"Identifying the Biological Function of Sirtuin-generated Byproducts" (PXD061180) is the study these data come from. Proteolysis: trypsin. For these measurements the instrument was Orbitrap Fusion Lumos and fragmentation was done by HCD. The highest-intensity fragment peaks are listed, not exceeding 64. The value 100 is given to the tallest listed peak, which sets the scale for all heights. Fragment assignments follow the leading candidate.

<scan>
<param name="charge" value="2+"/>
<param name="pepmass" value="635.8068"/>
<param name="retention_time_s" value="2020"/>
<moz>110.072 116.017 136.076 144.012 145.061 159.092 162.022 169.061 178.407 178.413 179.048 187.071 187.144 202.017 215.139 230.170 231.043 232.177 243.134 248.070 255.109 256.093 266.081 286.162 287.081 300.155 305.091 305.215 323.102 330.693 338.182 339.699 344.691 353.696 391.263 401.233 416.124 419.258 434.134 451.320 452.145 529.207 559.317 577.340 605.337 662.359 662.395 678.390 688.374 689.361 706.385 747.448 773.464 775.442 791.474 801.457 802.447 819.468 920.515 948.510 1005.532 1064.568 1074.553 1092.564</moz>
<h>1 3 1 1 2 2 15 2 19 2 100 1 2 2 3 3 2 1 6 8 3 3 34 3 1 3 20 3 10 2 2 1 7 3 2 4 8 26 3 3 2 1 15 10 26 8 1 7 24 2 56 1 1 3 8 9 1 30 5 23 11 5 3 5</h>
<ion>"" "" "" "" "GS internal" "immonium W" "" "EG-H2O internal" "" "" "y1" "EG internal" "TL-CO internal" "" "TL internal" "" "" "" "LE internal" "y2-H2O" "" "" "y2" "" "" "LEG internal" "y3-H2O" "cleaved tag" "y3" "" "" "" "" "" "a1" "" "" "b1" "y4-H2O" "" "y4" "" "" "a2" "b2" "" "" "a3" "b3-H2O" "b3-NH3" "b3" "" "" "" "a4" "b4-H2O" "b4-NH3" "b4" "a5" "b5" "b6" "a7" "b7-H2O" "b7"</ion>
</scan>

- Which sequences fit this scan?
    [TMTpro]-NWTLEGSC[Carbamidomethyl]	0.99

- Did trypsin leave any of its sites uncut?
  No.

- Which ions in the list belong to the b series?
  b1, b2, b3, b4, b5, b6 and b7.

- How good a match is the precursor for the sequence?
  The theoretical value, m/z 635.8065, yields a relative error of +0.5 ppm.